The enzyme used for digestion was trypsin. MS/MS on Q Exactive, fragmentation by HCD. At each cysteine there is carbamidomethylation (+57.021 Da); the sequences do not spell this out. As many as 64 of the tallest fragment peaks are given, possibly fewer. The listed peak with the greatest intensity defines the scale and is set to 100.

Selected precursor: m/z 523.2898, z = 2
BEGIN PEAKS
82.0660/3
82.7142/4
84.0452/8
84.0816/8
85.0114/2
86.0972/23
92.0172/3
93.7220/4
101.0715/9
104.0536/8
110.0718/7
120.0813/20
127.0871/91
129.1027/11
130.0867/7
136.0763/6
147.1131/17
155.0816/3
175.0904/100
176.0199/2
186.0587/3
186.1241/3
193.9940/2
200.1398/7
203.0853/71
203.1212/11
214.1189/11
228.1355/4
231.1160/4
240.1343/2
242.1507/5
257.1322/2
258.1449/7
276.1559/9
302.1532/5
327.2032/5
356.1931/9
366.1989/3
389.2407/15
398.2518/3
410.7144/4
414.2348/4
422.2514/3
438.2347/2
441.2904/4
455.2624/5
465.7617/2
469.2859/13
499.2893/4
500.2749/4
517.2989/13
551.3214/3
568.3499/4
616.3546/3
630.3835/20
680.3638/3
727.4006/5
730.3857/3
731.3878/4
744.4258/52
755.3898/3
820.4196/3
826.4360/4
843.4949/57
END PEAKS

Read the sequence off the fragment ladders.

The 2+ precursor ion, m/z 523.2898, has neutral mass 1044.565 Da.

y-ion series, C-terminus onward, starting at 19.018 (water plus a proton):
y1 147.1131: +128.0953 = K
y2 276.1559: +129.0428 = a mass that would fit E
y3 389.2407: +113.0848 = L/I
y4 517.2989: +128.0582 = Q
y5 630.3835: +113.0846 = L/I
y6 744.4258: +114.0423 = N
y7 843.4949: +99.0691 = V
Final y -> MH+: 202.08 = tentatively A + M, or D + S, or T + T, order unknown

Reading the b ions from the N-terminus, with a proton (1.007) as the start:
b2 203.0853: +202.0780 = tentatively A + M, or D + S, or T + T, order unknown
b3 302.1532: +99.0679 = V

The steps fix (202.0780 Da)VNLQL(129.0428 Da)K, where a mass stands for residues that they leave open. L is written for L/I.

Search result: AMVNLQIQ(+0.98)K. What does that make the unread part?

202.0780 = AM (calculated 202.078)
129.0428 = Q(+0.98) (calculated 129.043)
The whole peptide comes to 1044.564 Da, against 1044.565 measured.

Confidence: confident, 99%
Fragment annotation: immonium Q-NH3 at 84.0452; immonium K-NH3 at 84.0816; immonium L/I at 86.0972; immonium Q at 101.0715; immonium M at 104.0536; y1-H2O at 129.1027; y1-NH3 at 130.0867; y1 at 147.1131; a2 at 175.0904; int VN-CO at 186.1241; int NL-CO at 200.1398; b2 at 203.0853; int MV-CO at 203.1212; int VN at 214.1189; int NL at 228.1355; int MV at 231.1160; int LQ at 242.1507; y2-H2O at 258.1449; y2 at 276.1559; b3 at 302.1532; int VNL at 327.2032; int NLQ at 356.1931; y3 at 389.2407; y7^2 at 422.2514; int VNLQ at 455.2624; y4-H2O at 499.2893; y4-NH3 at 500.2749; y4 at 517.2989; y5 at 630.3835; y6-NH3 at 727.4006; y6 at 744.4258; y7 at 843.4949